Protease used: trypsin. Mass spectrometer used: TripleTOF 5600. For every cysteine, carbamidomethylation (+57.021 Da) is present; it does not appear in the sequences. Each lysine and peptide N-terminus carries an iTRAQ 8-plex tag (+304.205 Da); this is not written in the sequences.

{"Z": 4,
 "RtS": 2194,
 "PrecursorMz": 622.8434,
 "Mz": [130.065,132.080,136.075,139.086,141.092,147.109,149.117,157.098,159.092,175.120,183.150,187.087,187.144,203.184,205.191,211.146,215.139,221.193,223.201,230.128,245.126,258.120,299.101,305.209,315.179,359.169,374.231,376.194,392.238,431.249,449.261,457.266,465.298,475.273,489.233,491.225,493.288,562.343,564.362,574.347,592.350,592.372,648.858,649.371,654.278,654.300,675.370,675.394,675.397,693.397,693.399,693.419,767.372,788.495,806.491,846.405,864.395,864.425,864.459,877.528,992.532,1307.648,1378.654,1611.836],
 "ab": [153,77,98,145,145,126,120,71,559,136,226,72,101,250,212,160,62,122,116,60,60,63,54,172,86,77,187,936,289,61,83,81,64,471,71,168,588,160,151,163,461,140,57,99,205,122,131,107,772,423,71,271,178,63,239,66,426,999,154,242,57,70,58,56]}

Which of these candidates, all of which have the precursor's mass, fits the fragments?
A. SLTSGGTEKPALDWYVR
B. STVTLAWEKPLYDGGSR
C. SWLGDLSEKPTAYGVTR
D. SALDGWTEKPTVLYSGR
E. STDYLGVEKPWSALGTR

Answer: B, STVTLAWEKPLYDGGSR. b and y ion matches: 4 for A, 14 for B, 3 for C, 2 for D and 3 for E.

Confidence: very high
Identified fragments:
ion	m/z
imm Y	136.08
imm W	159.09
y1	175.12
internal TL-CO	187.14
internal TL	215.14
y2-NH3	245.13
y4-NH3	359.17
y4	376.19
b1	392.24
a2	465.30
b2-H2O	475.27
internal PLYD	489.23
y5	491.23
b2	493.29
a3	564.36
b3-H2O	574.35
b3	592.35
y9 2+	648.86
y6	654.28
b4-H2O	675.40
b4	693.40
y7	767.37
b5-H2O	788.50
b5	806.49
y8-H2O	846.41
y8	864.43
b6	877.53
y11	1611.84